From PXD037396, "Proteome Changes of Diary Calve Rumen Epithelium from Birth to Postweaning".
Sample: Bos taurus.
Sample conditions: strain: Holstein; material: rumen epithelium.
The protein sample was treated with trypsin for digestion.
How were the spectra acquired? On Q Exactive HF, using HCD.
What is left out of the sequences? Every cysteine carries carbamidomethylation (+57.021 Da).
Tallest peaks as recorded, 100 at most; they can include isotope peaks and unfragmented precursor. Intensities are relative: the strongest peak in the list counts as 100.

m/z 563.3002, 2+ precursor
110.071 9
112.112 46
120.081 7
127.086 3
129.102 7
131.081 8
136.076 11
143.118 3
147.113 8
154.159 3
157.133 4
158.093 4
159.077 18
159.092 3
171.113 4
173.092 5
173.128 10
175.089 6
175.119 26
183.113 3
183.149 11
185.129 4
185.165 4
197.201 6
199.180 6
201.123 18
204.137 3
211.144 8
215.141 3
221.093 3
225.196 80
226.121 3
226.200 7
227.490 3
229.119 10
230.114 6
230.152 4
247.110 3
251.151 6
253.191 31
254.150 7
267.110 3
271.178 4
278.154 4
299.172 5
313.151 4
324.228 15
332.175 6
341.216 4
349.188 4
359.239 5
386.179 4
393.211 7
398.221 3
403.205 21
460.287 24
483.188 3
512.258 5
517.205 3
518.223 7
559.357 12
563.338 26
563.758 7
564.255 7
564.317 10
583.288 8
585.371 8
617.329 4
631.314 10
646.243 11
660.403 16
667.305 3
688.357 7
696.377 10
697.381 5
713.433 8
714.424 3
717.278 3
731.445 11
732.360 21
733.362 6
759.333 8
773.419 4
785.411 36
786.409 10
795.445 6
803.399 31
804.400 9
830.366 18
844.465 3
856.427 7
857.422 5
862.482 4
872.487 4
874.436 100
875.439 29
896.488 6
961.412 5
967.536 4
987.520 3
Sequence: SAATVIAYAMK, fairly high
Mods: none
Formula: C50H84N12O15S
Monoisotopic mass: 1124.5900 Da
Error: -3.7 ppm
Cleavages seen: 9 of 10
Species: Bos taurus
Measured neutral mass: 1124.586 Da
Stretches of unproven order: S1-A2
Identified fragments: 129.10: y1-H2O, 131.08: a2, 136.08: imm Y, 147.11: y1, 159.08: b2, 230.11: b3, 278.15: y2, 313.15: b4-H2O, 349.19: y3, 398.22: y7++, 512.26: y4, 583.29: y5, 696.38: y6, 697.38: y6 13C, 795.45: y7, 896.49: y8, 967.54: y9